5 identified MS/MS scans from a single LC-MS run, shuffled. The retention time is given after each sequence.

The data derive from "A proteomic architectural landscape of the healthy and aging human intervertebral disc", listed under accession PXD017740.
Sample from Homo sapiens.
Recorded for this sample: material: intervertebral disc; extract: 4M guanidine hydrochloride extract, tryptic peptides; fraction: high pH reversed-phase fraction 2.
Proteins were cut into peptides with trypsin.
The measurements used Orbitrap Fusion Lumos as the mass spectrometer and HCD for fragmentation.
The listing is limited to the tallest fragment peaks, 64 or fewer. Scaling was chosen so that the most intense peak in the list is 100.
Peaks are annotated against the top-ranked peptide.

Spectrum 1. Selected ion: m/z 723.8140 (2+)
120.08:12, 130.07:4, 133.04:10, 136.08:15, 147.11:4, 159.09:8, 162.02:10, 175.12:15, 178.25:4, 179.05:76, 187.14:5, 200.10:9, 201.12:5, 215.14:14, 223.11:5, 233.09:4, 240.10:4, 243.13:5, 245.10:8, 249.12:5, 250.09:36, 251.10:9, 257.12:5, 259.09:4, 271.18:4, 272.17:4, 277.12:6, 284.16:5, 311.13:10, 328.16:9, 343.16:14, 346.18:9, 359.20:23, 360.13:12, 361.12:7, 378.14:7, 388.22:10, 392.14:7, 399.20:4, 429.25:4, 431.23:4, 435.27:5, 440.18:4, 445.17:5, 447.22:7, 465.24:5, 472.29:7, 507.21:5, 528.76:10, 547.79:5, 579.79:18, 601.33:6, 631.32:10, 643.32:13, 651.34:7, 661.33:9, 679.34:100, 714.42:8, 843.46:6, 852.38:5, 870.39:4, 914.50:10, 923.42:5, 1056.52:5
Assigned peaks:
- 179.05: y1 +C[Carbamidomethyl]
- 250.09: y2 +A
- 378.14: y3 +Q
- 251.10: b2 +YS
- 465.24: b4 +LT
- 870.39: b7 +FEE
- 360.13: y3-H2O
- 361.12: y3-NH3
- 233.09: b2-H2O
- 346.18: b3-H2O
- 447.22: b4-H2O
- 852.38: b7-H2O
- 923.42: b8-H2O
- 223.11: a2
- 328.16: AQQ internal
- 399.20: AQQA internal
- 507.21: TFEE internal
- 120.08: imm(F)
- 133.04: imm(C(cam))
- 136.08: imm(Y)
Candidate peptides:
1. YSLTFEEAQQAC[Carbamidomethyl]	99%
tR = 97.6 min

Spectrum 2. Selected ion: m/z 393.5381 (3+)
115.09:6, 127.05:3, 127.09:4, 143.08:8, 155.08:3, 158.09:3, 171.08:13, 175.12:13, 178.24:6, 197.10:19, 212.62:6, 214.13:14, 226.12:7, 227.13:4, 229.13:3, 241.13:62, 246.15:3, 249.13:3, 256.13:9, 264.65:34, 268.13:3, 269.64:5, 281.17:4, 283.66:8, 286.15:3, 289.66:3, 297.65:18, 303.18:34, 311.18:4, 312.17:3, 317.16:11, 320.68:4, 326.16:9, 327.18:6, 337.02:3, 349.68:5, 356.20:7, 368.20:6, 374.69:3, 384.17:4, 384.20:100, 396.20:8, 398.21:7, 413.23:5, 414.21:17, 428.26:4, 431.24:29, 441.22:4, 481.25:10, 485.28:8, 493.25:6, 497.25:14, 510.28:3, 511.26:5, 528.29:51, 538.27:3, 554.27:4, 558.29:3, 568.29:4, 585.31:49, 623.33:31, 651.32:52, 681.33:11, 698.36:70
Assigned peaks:
- 175.12: y1 +R
- 246.15: y2 +A
- 303.18: y3 +G
- 431.24: y4 +Q
- 528.29: y5 +P
- 264.65: y5(2+)
- 585.31: y6 +G
- 497.25: b5
- 249.13: b5(2+)
- 297.65: b6(2+) +P
- 651.32: b7 +G
- 326.16: b7(2+)
- 374.69: b8(2+) +P
- 158.09: y1-NH3
- 229.13: y2-NH3
- 286.15: y3-NH3
- 413.23: y4-H2O
- 414.21: y4-NH3
- 511.26: y5-NH3
- 256.13: y5-NH3(2+)
- 568.29: y6-NH3
- 317.16: b7-H2O(2+)
- 623.33: a7
- 127.09: GP-CO internal
- 155.08: GP internal
- 214.13: RG internal
- 226.12: PQ internal
- 311.18: RGP internal
Candidate peptides:
1. GERGPPGPQGAR	98%
tR = 19.5 min

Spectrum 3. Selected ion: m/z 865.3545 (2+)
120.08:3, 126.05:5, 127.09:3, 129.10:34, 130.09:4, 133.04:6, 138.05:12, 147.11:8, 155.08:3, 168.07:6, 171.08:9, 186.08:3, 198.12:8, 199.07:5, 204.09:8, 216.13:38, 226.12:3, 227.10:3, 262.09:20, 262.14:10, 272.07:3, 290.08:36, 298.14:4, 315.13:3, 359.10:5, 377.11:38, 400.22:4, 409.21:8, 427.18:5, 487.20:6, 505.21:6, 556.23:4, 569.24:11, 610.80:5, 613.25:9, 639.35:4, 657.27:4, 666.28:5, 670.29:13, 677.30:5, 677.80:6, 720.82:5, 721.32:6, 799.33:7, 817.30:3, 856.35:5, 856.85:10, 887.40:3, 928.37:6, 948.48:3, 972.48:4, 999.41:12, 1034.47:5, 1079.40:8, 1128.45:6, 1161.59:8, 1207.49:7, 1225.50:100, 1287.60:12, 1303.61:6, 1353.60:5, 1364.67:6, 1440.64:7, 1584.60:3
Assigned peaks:
- 147.11: y1 +K
- 262.14: y2 +D
- 409.21: y3 +F
- 569.24: y4 +C[Carbamidomethyl]
- 670.29: y5 +T
- 799.33: y6 +E
- 928.37: y7 +E
- 999.41: y8 +A
- 1128.45: y9 +E
- 1225.50: y10 +P
- 613.25: y10(2+)
- 1353.60: y11 +K
- 677.30: y11(2+)
- 1440.64: y12 +S
- 720.82: y12(2+)
- 290.08: b2 +C[Carbamidomethyl]E
- 377.11: b3 +S
- 505.21: b4 +K
- 129.10: y1-H2O
- 130.09: y1-NH3
- 1207.49: y10-H2O
- 272.07: b2-H2O
- 359.10: b3-H2O
- 487.20: b4-H2O
- 133.04: a1
- 262.09: a2
- 856.35: precursor-H2O(2+)
- 856.85: precursor-NH3(2+)
- 198.12: SK-H2O internal
- 216.13: SK internal
- 227.10: PE internal
- 298.14: PEA internal
- 427.18: PEAE internal
- 556.23: PEAEE internal
- 657.27: PEAEET internal
- 120.08: imm(F)
- 677.80: y11(2+) iso1
- 721.32: y12(2+) iso1
Candidate peptides:
1. C[Carbamidomethyl]ESKPEAEETC[Carbamidomethyl]FDK	99%
tR = 33.9 min

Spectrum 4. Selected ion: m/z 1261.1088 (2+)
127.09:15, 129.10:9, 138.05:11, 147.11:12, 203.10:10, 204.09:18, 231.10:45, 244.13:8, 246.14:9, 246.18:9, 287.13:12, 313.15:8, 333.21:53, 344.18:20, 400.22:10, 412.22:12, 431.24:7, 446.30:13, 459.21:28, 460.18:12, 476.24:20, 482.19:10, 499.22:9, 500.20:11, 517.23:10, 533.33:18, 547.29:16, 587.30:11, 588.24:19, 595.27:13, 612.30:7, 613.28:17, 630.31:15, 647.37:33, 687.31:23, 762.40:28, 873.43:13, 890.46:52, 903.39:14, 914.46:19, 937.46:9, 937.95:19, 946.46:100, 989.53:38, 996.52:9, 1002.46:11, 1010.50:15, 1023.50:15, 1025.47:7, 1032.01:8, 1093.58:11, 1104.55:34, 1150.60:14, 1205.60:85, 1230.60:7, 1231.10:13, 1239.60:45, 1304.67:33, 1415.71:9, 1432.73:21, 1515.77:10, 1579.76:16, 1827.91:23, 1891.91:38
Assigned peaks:
- 147.11: y1 +K
- 246.18: y2 +V
- 333.21: y3 +S
- 446.30: y4 +I
- 533.33: y5 +S
- 647.37: y6 +N
- 762.40: y7 +D
- 890.46: y8 +Q
- 989.53: y9 +V
- 1104.55: y10 +D
- 1205.60: y11 +T
- 1304.67: y12 +V
- 1432.73: y13 +Q
- 1579.76: y14 +M[Oxidation]
- 1891.91: y17 +PSQ
- 946.46: y17(2+)
- 1032.01: y18(2+) +K[Carbamyl]
- 231.10: b2 +TE
- 344.18: b3 +I
- 459.21: b4 +D
- 630.31: b5 +K[Carbamyl]
- 129.10: y1-H2O
- 873.43: y8-NH3
- 1415.71: y13-NH3
- 1515.77: y14-CH4SO
- 1827.91: y17-CH4SO
- 914.46: y17-CH4SO(2+)
- 937.46: y17-H2O(2+)
- 937.95: y17-NH3(2+)
- 1023.50: y18-NH3(2+)
- 612.30: b5-H2O
- 613.28: b5-NH3
- 203.10: a2
- 287.13: DK[Carbamyl] internal
- 313.15: PSQ internal
- 400.22: IDK[Carbamyl] internal
- 460.18: PSQM[Oxidation] internal
- 588.24: PSQM[Oxidation]Q internal
- 687.31: PSQM[Oxidation]QV internal
Candidate peptides:
1. TEIDK[Carbamyl]PSQM[Oxidation]QVTDVQDNSISVK	90%
tR = 77.3 min

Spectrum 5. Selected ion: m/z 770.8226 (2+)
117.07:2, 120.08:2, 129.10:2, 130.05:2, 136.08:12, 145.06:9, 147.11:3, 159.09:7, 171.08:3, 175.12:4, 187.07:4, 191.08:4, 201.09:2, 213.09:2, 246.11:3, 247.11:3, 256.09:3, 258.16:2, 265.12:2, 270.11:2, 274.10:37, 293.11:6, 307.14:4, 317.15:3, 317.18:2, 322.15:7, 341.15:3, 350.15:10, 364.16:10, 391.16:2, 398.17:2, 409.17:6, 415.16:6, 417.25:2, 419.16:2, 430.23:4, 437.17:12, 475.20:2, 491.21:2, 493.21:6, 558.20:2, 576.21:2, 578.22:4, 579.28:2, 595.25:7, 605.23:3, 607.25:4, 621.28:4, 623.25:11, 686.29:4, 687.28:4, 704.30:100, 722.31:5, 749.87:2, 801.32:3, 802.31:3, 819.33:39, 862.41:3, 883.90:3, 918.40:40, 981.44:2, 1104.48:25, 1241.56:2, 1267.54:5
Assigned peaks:
- 147.11: y1 +K
- 307.14: y2 +C[Carbamidomethyl]
- 364.16: y3 +G
- 493.21: y4 +Q[Deamidated]
- 607.25: y5 +N
- 704.30: y6 +P
- 819.33: y7 +D
- 918.40: y8 +V
- 1104.48: y9 +W
- 1267.54: y10 +Y
- 145.06: b2 +SG
- 274.10: b3 +E
- 437.17: b4 +Y
- 623.25: b5 +W
- 722.31: b6 +V
- 129.10: y1-H2O
- 475.20: y4-H2O
- 687.28: y6-NH3
- 801.32: y7-H2O
- 802.31: y7-NH3
- 256.09: b3-H2O
- 419.16: b4-H2O
- 605.23: b5-H2O
- 117.07: a2
- 246.11: a3
- 409.17: a4
- 595.25: a5
- 187.07: GE internal
- 213.09: DP internal
- 265.12: EY-CO internal
- 293.11: EY internal
- 322.15: YW-CO internal
- 341.15: PNQ[Deamidated] internal
- 350.15: YW internal
- 398.17: PNQ[Deamidated]G internal
- 558.20: PNQ[Deamidated]GC[Carbamidomethyl] internal
- 136.08: imm(Y)
- 159.09: imm(W)
Candidate peptides:
1. SGEYWVDPNQ[Deamidated]GC[Carbamidomethyl]K	95%
tR = 59.1 min